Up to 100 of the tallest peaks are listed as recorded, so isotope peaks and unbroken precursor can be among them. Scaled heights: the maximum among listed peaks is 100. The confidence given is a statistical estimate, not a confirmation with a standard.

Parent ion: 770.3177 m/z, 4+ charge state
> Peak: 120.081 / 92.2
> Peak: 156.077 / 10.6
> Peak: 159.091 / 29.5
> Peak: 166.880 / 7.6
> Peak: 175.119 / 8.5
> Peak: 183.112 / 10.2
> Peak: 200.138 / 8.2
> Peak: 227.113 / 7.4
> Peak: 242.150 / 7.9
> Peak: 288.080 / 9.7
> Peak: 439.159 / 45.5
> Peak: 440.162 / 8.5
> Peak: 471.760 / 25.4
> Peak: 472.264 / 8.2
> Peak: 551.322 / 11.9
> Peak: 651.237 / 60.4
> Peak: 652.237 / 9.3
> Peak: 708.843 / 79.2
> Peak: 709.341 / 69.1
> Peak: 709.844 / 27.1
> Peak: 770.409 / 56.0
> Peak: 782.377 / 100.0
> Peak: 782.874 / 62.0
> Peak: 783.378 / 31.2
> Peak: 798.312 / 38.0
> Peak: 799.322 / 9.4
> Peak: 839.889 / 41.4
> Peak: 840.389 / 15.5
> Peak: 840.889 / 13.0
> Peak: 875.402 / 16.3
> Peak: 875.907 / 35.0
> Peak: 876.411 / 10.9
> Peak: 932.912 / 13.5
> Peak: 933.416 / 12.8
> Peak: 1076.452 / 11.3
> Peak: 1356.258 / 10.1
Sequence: HEGDPDFEDGDDADFPMMDEGRQPLSR
Confidence: 90%
Could also be: n/a
Modifications: none; Formula: C127H184N36O50S2; Theoretical neutral mass: 3077.2403 Da; Matched intensity: 79%; Bond coverage: 11 of 26; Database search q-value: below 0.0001; Observed mass: 3077.242 Da
Fragment matches: 120.081: imm(F) | 175.119: y1 | 439.159: b4 | 440.162: b4 13C | 471.760: y8^2+ | 472.264: y8^2+ 13C | 651.237: b6 | 652.237: b6 13C | 708.843: y12^2+ | 709.341: y12^2+ 13C | 709.844: y12^2+ 13C2 | 782.377: y13^2+ | 782.874: y13^2+ 13C | 783.378: y13^2+ 13C2 | 798.312: b7 | 799.322: b7 13C | 839.889: y14^2+ | 840.389: y14^2+ 13C | 840.889: y14^2+ 13C2 | 875.402: y15^2+ | 932.912: y16^2+ | 933.416: y16^2+ 13C | 1076.452: y19^2+

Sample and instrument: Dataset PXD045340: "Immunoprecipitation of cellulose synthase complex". This one is from Arabidopsis thaliana. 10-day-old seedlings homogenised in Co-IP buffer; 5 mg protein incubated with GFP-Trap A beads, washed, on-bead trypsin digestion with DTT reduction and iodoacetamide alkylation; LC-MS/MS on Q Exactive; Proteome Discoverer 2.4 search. Proteolytic enzyme: trypsin. Instrument: Q Exactive (fragmentation by HCD).